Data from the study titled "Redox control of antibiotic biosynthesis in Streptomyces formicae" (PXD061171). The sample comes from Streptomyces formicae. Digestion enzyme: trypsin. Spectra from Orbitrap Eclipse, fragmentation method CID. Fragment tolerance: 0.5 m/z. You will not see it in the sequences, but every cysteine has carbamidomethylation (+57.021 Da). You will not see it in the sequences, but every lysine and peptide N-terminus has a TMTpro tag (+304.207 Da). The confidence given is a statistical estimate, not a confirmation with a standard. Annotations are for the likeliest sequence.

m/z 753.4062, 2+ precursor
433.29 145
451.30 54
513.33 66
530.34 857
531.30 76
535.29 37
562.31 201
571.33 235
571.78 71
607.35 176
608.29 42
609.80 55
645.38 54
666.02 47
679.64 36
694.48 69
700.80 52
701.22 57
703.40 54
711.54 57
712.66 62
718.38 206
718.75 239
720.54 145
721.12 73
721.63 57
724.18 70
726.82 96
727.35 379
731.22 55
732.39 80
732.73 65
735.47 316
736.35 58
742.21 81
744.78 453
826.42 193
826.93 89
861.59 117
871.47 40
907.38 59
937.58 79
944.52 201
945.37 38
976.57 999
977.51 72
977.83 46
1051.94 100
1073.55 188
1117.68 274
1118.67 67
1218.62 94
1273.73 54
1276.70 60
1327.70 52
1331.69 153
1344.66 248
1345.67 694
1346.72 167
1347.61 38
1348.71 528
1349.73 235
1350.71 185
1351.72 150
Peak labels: b(1) at 433.29, y(4)-NH3 at 513.33, y(4) at 530.34, y(4) 13C at 531.30, b(2) at 562.31, y(5) at 645.38, a(3) at 720.54, p-H2O²⁺ at 744.78, b(4) at 861.59, y(7) at 944.52, y(7) 13C at 945.37, b(5) at 976.57, b(5) 13C at 977.51, y(8) at 1073.55, b(7) at 1218.62, b(8) at 1331.69
Potential peptides:
  QEWLDNQLR (confident)
Mods: only the fixed ones; Elemental formula: C60[13C]7H105N17[15N]2O20; Theoretical neutral mass: 1504.7959 Da; Precursor error: +1.3 ppm; Backbone bonds with an ion: 6 of 8; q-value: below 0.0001; Neutral mass: 1504.798 Da; Residues whose order the peaks leave open: W3-L4, N6-Q7